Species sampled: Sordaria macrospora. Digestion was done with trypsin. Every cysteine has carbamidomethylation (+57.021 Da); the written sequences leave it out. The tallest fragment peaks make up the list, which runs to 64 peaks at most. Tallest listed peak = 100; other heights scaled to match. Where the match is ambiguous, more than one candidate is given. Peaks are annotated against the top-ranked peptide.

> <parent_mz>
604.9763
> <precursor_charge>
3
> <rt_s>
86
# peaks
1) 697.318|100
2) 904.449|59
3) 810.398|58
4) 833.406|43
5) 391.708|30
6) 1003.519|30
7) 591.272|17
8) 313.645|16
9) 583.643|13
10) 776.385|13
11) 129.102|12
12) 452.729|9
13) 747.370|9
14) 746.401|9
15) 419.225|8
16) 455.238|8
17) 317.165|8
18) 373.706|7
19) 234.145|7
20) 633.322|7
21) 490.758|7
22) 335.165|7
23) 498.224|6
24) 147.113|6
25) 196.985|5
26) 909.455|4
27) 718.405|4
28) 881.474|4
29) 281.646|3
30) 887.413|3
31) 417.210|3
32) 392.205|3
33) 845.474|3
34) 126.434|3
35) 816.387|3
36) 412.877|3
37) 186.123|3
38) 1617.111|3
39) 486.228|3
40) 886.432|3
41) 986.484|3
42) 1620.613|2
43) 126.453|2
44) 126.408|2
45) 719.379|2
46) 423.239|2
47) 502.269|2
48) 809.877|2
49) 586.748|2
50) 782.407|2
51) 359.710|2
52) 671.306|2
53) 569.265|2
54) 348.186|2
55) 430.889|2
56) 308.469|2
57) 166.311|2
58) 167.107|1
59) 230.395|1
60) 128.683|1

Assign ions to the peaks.
129.10 (y1-H2O+); 147.11 (y1+); 186.12 (int(GK)); 234.15 (y2+); 313.65 (b6++); 348.19 (y3+); 417.21 (y9++); 419.23 (y4+); 452.73 (y10++); 455.24 (b9++); 490.76 (b10++); 498.22 (b4+); 502.27 (y11++); 569.27 (b5+); 583.64 (prec-CH4SO+++); 591.27 (y6+); 633.32 (b7-CH4SO+); 697.32 (b7+); 719.38 (y7+); 746.40 (b8-CH4SO+); 776.39 (y8+); 782.41 (a8+); 810.40 (b8+); 816.39 (y9-NH3+); 833.41 (y9+); 845.47 (b9-CH4SO+); 886.43 (y10-H2O+); 887.41 (y10-NH3+); 904.45 (y10+); 986.48 (y11-NH3+); 1003.52 (y11+)

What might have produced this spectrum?
1) RM(ox)GHAGAIVAGGKGDANSK, probability 99%

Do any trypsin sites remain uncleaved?
2, after R1 and K13.

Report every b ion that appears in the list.
b4, b5, b6, b7, b8, b9 and b10.